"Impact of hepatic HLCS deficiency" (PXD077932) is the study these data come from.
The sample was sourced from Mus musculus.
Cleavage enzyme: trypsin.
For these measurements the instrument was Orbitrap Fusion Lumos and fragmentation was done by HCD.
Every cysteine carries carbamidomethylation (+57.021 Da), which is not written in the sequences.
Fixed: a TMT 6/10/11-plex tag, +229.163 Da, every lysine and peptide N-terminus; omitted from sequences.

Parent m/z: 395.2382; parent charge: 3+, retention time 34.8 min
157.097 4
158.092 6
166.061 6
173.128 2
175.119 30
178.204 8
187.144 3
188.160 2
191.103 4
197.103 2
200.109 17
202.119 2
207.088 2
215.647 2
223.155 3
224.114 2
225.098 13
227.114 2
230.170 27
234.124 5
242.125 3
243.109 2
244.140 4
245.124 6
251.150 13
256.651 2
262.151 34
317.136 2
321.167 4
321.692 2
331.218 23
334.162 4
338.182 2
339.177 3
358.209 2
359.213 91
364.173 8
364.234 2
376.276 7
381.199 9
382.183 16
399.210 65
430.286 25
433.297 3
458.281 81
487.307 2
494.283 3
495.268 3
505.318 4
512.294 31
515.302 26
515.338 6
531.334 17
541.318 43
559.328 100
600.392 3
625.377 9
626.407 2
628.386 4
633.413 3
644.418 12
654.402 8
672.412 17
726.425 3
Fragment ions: 158.092 y1-NH3; 175.119 y1; 191.103 y3-H2O^2+; 197.103 internal HS-CO; 200.109 y3^2+; 207.088 internal HS-H2O; 223.155 internal IH-CO; 225.098 internal HS; 230.170 intact tag; 244.140 y2-H2O; 245.124 y2-NH3; 251.150 internal IH; 256.651 y4^2+; 262.151 y2; 331.218 a1; 338.182 internal IHS; 359.213 b1; 364.234 internal LIH; 381.199 y3-H2O; 382.183 y3-NH3; 399.210 y3; 430.286 a2; 458.281 b2; 494.283 y4-H2O; 495.268 y4-NH3; 512.294 y4; 531.334 a3; 541.318 b3-H2O; 559.328 b3; 625.377 y5; 644.418 a4; 654.402 b4-H2O; 672.412 b4; 726.425 y6
Assignment: EVTLIHSR
How sure: 99%
Mods: only the fixed ones
Theoretical neutral mass: 1182.6924 Da
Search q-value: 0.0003
Measured neutral mass: 1182.693 Da